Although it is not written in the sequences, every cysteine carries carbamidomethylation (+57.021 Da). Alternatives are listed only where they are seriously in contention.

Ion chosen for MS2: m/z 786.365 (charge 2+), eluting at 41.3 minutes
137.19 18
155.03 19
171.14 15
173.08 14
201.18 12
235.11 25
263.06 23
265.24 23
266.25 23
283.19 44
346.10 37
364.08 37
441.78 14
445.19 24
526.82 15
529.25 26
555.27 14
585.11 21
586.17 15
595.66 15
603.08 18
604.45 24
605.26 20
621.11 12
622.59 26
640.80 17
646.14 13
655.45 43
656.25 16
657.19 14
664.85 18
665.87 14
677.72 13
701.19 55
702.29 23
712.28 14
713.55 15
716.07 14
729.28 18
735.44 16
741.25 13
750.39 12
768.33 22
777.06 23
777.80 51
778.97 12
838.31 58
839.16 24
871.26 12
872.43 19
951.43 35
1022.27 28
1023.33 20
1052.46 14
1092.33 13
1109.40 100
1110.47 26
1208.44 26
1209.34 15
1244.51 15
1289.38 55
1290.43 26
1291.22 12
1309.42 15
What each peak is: y1 at 155.03, y2 at 283.19, y4 at 529.25, y6 at 701.19, y7 at 838.31, y8 at 951.43, y9 at 1022.27, y10 at 1109.40, y10^2 at 555.27, y11 at 1208.44, y12 at 1309.42, y12^2 at 655.45, b2 at 263.06, b3 at 364.08, b6 at 621.11, b8 at 871.26, b12 at 1289.38, y10-17 at 1092.33, b3-18 at 346.10, b4-18 at 445.19, b6-18 at 603.08, a2 at 235.11, y6 M+1 at 702.29, y7 M+1 at 839.16, y9 M+1 at 1023.33, y10 M+1 at 1110.47, y11 M+1 at 1209.34, b12 M+1 at 1290.43
Candidate peptides:
* DFTVSALHGDMDQK[+8.0142], probability 0.99
Chemical formula: C60[13C]6H102N16[15N]2O24S
Theoretical neutral mass: 1570.7177 Da
Share of listed intensity explained: 57%
Cleavages seen: 10 of 13
Neutral mass: 1570.715 Da

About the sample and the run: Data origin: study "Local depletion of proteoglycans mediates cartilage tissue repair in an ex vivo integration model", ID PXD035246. The sample was obtained from Sus scrofa domesticus. Experimental condition: material: articular cartilage explant; medium: SILAC DMEM with 10% dialyzed FBS, heavy arginine and lysine. Proteins were subjected to digestion with trypsin. Acquisition: HCD on Orbitrap Fusion Lumos. Fragment tolerance: 0.5 m/z.